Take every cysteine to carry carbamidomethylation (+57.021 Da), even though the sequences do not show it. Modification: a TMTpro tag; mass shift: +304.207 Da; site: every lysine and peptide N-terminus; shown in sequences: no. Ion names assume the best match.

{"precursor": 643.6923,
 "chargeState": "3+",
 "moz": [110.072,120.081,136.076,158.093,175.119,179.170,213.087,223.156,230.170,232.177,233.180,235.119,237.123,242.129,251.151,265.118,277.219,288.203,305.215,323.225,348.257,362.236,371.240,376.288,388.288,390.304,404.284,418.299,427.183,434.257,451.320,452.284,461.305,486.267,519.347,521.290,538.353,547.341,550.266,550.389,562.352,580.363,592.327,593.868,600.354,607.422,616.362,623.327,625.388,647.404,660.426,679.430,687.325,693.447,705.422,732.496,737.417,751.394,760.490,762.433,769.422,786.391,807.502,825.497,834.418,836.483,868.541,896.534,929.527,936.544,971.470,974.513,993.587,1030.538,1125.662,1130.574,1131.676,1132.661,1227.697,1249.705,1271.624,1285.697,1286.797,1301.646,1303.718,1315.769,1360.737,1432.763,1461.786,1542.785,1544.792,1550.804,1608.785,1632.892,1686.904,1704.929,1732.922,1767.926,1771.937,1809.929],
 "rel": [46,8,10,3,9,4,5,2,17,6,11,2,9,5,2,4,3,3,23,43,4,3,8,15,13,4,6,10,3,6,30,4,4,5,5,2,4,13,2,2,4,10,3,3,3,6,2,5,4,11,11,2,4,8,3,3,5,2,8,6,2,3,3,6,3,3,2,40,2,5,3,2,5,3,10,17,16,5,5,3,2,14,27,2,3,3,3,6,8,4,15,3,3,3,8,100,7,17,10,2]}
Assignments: 305.22 (whole tag); 376.29 (a1); 404.28 (b1); 451.32 (y1); 607.42 (y2); 616.36 (b3-CH4SO); 751.39 (b4); 807.50 (y4); 929.53 (b6-CH4SO); 936.54 (y5); 1249.71 (y8); 1360.74 (y9-H2O); 1461.79 (y10-CH4SO)
Likeliest peptide: VM(ox)EALEEAERK
Assignment confidence: 90%
Alternative assignments: none in contention
Mods: oxidation on M2
Molecular formula: C70[13C]14H143N17[15N]4O27S
Error: +0.9 ppm
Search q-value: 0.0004
Source protein: 2-oxoisovalerate dehydrogenase subunit alpha (BCKDHA, A0A9F2RD76)
Protein positions: 399-409
Taxon: Python bivittatus
Observed mass: 1928.055 Da
Residues whose order the peaks leave open: M2-E3, L5-E6, A8-E9

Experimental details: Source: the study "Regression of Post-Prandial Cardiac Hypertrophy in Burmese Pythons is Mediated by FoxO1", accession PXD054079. The sample derives from Python bivittatus. Sample details: material: heart ventricle tissue; mixed: pooled feeding timepoints (TMT multiplex). Proteins were proteolysed with trypsin. Spectra were acquired on Q Exactive HF-X. Peaks come from MaxQuant's processed lists, in which most multiply charged fragments are given as 1+.